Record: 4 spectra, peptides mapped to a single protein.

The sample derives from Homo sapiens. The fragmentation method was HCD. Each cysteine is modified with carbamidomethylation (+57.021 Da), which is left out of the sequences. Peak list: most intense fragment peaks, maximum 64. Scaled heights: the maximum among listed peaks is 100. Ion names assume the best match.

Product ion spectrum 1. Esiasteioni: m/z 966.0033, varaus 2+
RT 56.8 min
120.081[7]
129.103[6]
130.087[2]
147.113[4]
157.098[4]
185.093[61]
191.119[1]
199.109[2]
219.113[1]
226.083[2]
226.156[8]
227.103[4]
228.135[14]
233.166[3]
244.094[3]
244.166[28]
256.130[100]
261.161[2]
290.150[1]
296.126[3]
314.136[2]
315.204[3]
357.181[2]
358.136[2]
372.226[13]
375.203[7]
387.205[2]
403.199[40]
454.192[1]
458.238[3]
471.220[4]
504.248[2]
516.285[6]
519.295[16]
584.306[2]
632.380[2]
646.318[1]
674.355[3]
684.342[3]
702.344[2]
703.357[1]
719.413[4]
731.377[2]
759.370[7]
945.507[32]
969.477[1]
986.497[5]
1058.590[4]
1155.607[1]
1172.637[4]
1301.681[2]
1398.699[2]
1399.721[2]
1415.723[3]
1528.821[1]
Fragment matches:
y1 147.113
y2 244.166
y3 315.204
y4 372.226
y5 519.295
y6 632.380
y7 719.413
y9 945.507
y10 1058.590
y11 1172.637
y12 1301.681
y13 1415.723
b2 185.093
b3 256.130
b4 403.199
b5 516.285
b7 759.370
b9 986.497
y1-H2O 129.103
y1-NH3 130.087
y2-H2O 226.156
y11-NH3 1155.607
y13-NH3 1398.699
b9-NH3 969.477
a2 157.098
a3 228.135
a4 375.203
a7 731.377
AF-CO internal 191.119
PE-CO internal 199.109
AF internal 219.113
NE-H2O internal 226.083
PE internal 227.103
FL-CO internal 233.166
NE internal 244.094
FL internal 261.161
AAF internal 290.150
PES-H2O internal 296.126
PES internal 314.136
LNE internal 357.181
NEN internal 358.136
LNEN internal 471.220
FLNE internal 504.248
immonium F 120.081
Top hit: [+42.0106]-AAAFLNENLPESIFGAPK
P(correct): 0.99
Also possible: none

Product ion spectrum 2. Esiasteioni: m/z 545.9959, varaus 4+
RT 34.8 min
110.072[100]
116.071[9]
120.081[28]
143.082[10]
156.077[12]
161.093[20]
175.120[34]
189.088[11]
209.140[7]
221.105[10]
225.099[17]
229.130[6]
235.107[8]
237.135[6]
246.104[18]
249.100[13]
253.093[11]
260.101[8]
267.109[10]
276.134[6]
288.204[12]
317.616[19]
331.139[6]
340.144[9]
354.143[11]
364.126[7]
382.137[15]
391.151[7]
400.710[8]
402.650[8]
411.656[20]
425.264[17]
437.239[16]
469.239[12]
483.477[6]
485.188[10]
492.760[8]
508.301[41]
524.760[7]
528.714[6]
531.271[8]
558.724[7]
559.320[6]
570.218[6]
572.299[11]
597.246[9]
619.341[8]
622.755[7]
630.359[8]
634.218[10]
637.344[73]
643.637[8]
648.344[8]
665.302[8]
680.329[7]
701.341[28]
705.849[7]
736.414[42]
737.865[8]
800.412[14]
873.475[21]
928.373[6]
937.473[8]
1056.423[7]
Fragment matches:
y1 175.120
y2 288.204
y3 425.264
y4 572.299
y5 701.341
y6 800.412
y6^2+ 400.710
y7 937.473
y7^2+ 469.239
b2 189.088
b5 570.218
b6^2+ 354.143
b7^2+ 411.656
b8^2+ 485.188
b9^2+ 558.724
b10^2+ 622.755
y4-CH4SO 508.301
y5-CH4SO 637.344
y6-CH4SO 736.414
y7-CH4SO 873.475
y7-CH4SO^2+ 437.239
y8-NH3^2+ 524.760
b7-H2O^2+ 402.650
a2 161.093
HV-CO internal 209.140
SH internal 225.099
HV internal 237.135
HE-H2O internal 249.100
DH internal 253.093
HE internal 267.109
FQ internal 276.134
HED-H2O internal 364.126
HED internal 382.137
immonium H 110.072
immonium F 120.081
Top hit: TSHEDHDFFQHVEM[+15.9949]HLR
P(correct): 0.99
Also possible: none

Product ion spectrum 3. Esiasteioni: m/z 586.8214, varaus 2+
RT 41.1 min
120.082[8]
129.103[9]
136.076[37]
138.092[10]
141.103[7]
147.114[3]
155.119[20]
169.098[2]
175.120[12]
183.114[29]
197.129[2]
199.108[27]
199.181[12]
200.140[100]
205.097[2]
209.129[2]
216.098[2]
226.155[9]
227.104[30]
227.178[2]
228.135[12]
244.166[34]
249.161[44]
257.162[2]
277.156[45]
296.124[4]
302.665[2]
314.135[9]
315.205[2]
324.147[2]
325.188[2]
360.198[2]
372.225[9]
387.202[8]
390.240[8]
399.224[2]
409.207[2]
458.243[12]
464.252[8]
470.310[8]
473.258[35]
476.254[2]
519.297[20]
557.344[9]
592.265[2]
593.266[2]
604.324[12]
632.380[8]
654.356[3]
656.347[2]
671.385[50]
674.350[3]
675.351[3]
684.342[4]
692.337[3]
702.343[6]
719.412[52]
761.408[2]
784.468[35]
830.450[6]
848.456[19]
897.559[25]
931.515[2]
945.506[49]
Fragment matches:
y1 147.114
y2 244.166
y3 315.205
y4 372.225
y5 519.297
y6 632.380
y7 719.412
y8 848.456
y9 945.506
y9^2+ 473.258
b2 228.135
b3 325.188
b6 654.356
y1-H2O 129.103
y2-H2O 226.155
y8-H2O 830.450
y9-H2O^2+ 464.252
a2 200.140
AP-CO internal 141.103
AP internal 169.098
PE-CO internal 199.108
FG internal 205.097
PE internal 227.104
PES-H2O internal 296.124
PES internal 314.135
immonium F 120.082
Top hit: NLPESIFGAPK
P(correct): 0.99
Also possible: none

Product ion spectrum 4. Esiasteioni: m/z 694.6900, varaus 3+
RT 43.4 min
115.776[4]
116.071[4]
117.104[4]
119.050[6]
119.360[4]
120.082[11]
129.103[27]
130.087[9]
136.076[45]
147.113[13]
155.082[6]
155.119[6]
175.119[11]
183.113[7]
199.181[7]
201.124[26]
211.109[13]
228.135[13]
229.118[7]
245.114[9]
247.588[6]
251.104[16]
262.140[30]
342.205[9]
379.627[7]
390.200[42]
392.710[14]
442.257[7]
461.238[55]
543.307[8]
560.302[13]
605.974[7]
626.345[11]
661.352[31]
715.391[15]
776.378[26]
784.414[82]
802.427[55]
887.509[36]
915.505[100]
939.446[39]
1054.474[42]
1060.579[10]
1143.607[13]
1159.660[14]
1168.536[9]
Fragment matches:
y1 147.113
y2 262.140
y4 390.200
y5 461.238
y6 560.302
y7 661.352
y8 776.378
y9 939.446
y10 1054.474
b3 442.257
b4 543.307
b6 715.391
b7 802.427
b8 915.505
b10 1143.607
y1-H2O 129.103
y1-NH3 130.087
y2-NH3 245.114
b5-H2O 626.345
b7-H2O 784.414
b7-H2O^2+ 392.710
a8 887.509
VT-H2O internal 183.113
VT internal 201.124
VAG internal 228.135
LD internal 229.118
LLD internal 342.205
immonium Y 136.076
Top hit: RWVTTASLLDYDTVAGADK
P(correct): 0.99
Also possible: none

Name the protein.
Splicing factor 3B subunit 3 (SF3B3, Q15393).

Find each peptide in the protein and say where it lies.
AAAFLNENLPESIFGAPK (839-856), NLPESIFGAPK (846-856), RWVTTASLLDYDTVAGADK (1031-1049), TSHEDHDFFQHVEMHLR (1133-1149).

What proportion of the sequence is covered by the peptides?
Coverage = 54/1217 residues = 4%.